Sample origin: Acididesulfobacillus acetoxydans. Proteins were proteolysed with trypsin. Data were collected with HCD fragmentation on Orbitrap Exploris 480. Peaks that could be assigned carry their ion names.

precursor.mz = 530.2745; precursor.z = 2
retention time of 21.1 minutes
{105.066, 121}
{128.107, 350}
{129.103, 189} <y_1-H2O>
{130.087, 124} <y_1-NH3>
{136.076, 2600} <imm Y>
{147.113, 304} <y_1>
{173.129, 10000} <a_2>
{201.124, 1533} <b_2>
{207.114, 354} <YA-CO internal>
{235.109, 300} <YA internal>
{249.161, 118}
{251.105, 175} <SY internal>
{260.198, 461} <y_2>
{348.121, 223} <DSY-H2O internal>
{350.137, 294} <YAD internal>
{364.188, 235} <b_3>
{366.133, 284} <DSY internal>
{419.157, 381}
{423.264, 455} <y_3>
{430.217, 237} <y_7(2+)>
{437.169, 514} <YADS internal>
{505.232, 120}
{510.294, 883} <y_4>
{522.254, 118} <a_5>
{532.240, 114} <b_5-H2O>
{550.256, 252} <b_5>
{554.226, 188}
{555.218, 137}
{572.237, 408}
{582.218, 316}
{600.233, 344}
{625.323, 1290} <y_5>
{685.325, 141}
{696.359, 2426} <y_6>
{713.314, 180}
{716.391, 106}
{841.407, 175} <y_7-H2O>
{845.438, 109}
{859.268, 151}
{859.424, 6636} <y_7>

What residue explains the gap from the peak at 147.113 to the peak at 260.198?
Subtraction gives 113.085, which matches the residue mass of leucine or isoleucine (L/I) (113.084).

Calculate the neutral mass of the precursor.
Subtract 1.00728 from the m/z and multiply the result by 2: 1058.534 Da.

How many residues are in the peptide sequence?
9 residues long.

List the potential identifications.
SIYADSYLK
Reliability: 99%

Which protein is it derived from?
Dihydropteroate synthase, DHPS (DEACI_1300, A0A8S0XC08), residues 251 to 259.

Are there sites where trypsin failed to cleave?
No site was missed.

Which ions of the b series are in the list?
b2, b3 and b5.